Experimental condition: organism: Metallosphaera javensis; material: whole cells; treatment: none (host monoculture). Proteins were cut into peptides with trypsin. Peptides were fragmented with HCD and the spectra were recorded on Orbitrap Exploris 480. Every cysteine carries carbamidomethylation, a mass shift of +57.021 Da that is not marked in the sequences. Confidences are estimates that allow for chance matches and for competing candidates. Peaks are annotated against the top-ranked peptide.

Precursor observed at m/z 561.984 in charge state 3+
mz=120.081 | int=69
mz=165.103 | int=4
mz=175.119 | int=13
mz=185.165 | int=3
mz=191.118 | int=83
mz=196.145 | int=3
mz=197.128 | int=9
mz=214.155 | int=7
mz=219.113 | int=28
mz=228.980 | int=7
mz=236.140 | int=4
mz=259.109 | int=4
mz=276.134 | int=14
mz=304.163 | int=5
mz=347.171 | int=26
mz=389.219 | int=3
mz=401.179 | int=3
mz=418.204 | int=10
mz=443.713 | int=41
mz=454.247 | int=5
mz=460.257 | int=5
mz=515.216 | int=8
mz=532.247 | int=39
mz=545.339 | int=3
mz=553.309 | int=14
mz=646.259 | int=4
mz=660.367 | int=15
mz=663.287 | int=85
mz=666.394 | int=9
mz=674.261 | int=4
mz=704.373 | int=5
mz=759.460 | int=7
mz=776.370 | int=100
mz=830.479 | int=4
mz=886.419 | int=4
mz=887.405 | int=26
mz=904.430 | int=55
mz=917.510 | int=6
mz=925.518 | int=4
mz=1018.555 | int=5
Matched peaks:
219.113: b4-NH3^2
454.247: b4
545.339: y4
553.309: b5
660.367: y5
666.394: b6
830.479: y7
917.510: y8
925.518: b9
1018.555: y9
Interpretation: ARPEVITSAVDEIRK
Certainty: 0.90
Other candidates: none
Elemental formula: C72H126N22O24
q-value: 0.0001
Neutral mass: 1682.930 Da
Looks chimeric with: AFQLMNNER (2+, m/z 561.77): y1 175.119, y2 304.163, b3 347.171, y3 418.204, b4 460.257, y4 532.247, y5 663.287, y6 776.370, y7 904.430